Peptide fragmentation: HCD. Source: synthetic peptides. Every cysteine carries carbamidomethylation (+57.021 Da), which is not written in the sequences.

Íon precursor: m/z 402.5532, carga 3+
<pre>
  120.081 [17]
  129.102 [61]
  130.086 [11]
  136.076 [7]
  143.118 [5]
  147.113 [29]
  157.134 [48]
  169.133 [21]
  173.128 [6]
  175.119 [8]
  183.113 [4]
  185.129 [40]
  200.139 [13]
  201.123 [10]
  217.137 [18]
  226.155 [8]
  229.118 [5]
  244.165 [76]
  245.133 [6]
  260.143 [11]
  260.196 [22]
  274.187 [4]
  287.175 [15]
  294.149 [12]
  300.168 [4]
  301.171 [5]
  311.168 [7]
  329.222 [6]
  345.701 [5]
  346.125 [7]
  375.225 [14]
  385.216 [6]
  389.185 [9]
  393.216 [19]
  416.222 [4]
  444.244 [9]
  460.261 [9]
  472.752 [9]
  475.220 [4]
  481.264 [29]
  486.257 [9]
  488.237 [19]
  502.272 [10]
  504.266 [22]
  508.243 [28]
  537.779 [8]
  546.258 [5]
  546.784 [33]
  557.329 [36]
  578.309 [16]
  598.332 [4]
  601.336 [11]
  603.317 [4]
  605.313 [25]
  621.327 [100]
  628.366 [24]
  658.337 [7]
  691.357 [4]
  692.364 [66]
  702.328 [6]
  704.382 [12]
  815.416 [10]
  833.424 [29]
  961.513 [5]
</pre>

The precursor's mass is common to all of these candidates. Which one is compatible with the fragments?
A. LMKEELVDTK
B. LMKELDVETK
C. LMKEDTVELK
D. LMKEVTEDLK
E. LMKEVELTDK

D: LMKEVTEDLK.

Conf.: confident
Fragment annotation: 129.102 (y1-18), 130.086 (y1-17), 147.113 (y1), 217.137 (a2), 245.133 (b2), 260.196 (y2), 301.171 (b5(2+)), 346.125 (internal TED), 375.225 (y3), 389.185 (internal MKE), 472.752 (y8-17(2+)), 481.264 (y8(2+)), 486.257 (y4-18), 502.272 (b4), 504.266 (y4), 537.779 (y9-18(2+)), 546.784 (y9(2+)), 601.336 (b5), 605.313 (y5), 704.382 (y6), 815.416 (y7-18), 833.424 (y7), 961.513 (y8)